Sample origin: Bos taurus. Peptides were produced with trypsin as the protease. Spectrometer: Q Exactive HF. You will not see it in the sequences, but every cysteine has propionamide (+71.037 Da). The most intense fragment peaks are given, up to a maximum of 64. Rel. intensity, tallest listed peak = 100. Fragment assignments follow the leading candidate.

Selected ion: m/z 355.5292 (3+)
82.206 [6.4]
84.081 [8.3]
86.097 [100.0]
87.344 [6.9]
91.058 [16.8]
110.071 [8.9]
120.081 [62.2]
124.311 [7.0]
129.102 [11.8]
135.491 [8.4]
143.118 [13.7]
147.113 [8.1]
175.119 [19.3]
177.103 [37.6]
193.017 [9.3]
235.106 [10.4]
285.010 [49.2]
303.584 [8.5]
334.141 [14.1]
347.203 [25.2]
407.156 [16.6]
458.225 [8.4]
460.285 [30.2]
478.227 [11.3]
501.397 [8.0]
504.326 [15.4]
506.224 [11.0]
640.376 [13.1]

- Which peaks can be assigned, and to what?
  [(86.10, "imm L/I"), (120.08, "imm F"), (175.12, "y(1)"), (235.11, "b(2)"), (347.20, "y(3)"), (407.16, "b(4)"), (460.29, "y(4)"), (478.23, "a(5)"), (506.22, "b(5)")]

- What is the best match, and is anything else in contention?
  FSGDVVLTAR [almost certain]

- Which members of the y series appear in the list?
  y1, y3 and y4.

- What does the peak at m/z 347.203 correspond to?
  m/z 347.203 is due to y(3), that is, the last 3 residues (TAR), charge 1+.

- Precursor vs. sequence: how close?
  A theoretical m/z of 355.5293 puts the error at -0.4 ppm.